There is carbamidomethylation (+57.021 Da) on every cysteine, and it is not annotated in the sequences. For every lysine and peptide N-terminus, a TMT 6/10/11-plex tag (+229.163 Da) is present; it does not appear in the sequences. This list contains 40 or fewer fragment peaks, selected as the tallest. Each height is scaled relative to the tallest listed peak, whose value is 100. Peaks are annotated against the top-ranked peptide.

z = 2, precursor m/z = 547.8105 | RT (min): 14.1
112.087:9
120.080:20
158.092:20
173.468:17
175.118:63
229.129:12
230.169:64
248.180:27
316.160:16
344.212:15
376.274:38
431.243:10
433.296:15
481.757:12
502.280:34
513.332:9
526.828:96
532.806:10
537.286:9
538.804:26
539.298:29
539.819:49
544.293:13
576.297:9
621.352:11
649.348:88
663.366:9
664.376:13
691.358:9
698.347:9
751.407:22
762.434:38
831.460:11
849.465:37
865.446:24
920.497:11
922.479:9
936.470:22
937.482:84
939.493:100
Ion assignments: 175.118 -> y1 +R; 664.376 -> y6; 751.407 -> y7 +S; 344.212 -> b1 +N; 431.243 -> b2 +S; 502.280 -> b3 +A; 649.348 -> b4 +F; 762.434 -> b5 +I; 849.465 -> b6 +S; 920.497 -> b7 +A; 158.092 -> y1-NH3; 229.129 -> y2-NH3; 316.160 -> y3-NH3; 831.460 -> b6-H2O; 621.352 -> a4; 538.804 -> parent-H2O++; 539.298 -> parent-NH3++; 112.087 -> immonium R-NH3; 120.080 -> immonium F; 230.169 -> tag ion
Suggested sequence: NSAFISAR
Estimated probability: 99%
Chemical formula: C45[13C]4H80N13[15N]O14
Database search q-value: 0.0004
Organism: Chaetomium thermophilum
Precursor neutral mass: 1093.606 Da
Order not fixed by the main ion series: none

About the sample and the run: The sample was taken from Thermochaetoides thermophila. Recorded for this sample: strain: CGMCC 3.17990; material: mycelium; medium: CCM medium; time: 3 days growth; temperature: 30, 50 and 55 °C mixed in one TMT set; fraction: 2. Peptides were produced with trypsin as the protease. Acquisition details: instrument Q Exactive Plus, fragmentation HCD.